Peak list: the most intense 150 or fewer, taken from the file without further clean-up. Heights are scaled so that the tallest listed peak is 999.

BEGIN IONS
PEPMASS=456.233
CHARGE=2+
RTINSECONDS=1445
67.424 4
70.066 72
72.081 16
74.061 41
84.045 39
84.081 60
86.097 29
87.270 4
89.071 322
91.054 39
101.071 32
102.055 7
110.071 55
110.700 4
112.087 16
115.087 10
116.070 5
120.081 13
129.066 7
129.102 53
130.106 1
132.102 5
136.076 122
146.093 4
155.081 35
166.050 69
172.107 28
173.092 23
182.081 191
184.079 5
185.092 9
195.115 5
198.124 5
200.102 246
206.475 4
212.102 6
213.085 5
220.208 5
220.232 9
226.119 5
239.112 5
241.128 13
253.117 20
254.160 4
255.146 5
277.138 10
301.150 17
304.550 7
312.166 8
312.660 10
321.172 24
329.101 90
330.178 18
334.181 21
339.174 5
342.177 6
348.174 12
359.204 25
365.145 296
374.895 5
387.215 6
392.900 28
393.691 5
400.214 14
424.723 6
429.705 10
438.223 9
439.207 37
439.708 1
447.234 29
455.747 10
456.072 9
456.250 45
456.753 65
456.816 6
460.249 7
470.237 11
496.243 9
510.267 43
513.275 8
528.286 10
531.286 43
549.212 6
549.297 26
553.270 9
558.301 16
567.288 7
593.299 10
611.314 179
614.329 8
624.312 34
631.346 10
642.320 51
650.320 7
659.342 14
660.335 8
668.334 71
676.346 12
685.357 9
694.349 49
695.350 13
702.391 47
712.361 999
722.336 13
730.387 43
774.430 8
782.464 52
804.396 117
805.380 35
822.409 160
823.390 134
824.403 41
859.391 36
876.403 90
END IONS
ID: AQTTRTAY
Match probability: 99%
Modifications: none | Intensity explained: 54% | Backbone bonds with an ion: 6 of 7 | Organism: Homo sapiens | Neutral mass: 910.451 Da
Ions assigned:
74.061  imm T
84.045  imm Q-NH3
101.071  imm Q
112.087  imm R-NH3
136.076  imm Y
155.081  int. TA-H2O
172.107  a2
173.092  int. TA
182.081  y1
200.102  b2
253.117  y2
301.150  b3
321.172  b6-H2O^2+
330.178  b6^2+
348.174  y6-NH3^2+
359.204  int. TTR
460.249  int. TTRT
510.267  y4
558.301  b5
593.299  y5-H2O
611.314  y5
642.320  b6-NH3
659.342  b6
694.349  y6-H2O
695.350  y6-H2O isotope
702.391  a7
712.361  y6
730.387  b7
822.409  y7-H2O
823.390  y7-NH3

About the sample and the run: Organism: Homo sapiens. Sample conditions: extract: MHC class I immunoprecipitated peptides. Enzyme: none (no digestion step). The instrument was orbitrap.